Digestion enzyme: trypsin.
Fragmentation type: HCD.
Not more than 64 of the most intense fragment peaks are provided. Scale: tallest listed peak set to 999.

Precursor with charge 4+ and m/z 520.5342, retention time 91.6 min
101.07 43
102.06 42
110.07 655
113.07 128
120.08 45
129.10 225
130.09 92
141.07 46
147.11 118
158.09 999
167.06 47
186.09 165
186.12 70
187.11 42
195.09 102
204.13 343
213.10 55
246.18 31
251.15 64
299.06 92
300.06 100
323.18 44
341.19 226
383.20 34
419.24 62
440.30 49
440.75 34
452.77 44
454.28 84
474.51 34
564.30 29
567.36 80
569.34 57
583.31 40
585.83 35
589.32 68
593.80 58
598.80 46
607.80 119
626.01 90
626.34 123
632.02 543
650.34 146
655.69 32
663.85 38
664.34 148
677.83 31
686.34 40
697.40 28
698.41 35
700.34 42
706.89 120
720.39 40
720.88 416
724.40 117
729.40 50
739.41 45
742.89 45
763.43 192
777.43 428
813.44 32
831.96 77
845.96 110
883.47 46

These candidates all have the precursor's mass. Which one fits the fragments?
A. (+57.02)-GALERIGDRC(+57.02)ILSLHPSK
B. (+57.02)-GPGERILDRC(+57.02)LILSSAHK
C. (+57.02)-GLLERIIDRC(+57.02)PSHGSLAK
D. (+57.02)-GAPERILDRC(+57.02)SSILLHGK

D
Matched b and y ions stand at 5 for A, 5 for B, 2 for C and 10 for D.

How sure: 85%
Annotated peaks: [(147.11, "y1"), (204.13, "y2"), (341.19, "y3"), (454.28, "y4"), (567.36, "y5"), (585.83, "y10²⁺"), (632.02, "y16³⁺"), (655.69, "y17³⁺"), (186.09, "b2"), (700.34, "b12²⁺"), (129.10, "y1-H2O"), (130.09, "y1-NH3"), (186.12, "y2-H2O"), (187.11, "y2-NH3"), (323.18, "y3-H2O"), (419.24, "y8-NH3²⁺"), (664.34, "b6-NH3"), (777.43, "b7-NH3"), (158.09, "a2"), (195.09, "internal HG"), (251.15, "internal LH"), (383.20, "internal PER"), (724.40, "internal PERILD"), (102.06, "imm E"), (110.07, "imm H")]